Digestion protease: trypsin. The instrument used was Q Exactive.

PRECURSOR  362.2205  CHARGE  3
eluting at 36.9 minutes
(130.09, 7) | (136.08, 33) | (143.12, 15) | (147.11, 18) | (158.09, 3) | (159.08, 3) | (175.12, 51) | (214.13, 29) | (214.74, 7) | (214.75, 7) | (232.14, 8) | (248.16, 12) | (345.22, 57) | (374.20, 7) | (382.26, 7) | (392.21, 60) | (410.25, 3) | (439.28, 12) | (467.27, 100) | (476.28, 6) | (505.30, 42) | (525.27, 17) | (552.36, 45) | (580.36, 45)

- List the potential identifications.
  RGPVGLIGSTK (99%)

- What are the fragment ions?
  [(467.27, "b5"), (392.21, "y4"), (552.36, "a6"), (580.36, "b6"), (505.30, "y5"), (214.13, "b2"), (147.11, "y1"), (248.16, "y2"), (439.28, "a5"), (374.20, "y4-H2O"), (130.09, "y1-NH3")]

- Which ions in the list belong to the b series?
  b2, b5 and b6.

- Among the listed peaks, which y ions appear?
  y1, y2, y4 and y5.

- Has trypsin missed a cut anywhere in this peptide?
  Number missed: 1, directly after R1.

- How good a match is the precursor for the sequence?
  Computed m/z 362.2206, giving -0.3 ppm error.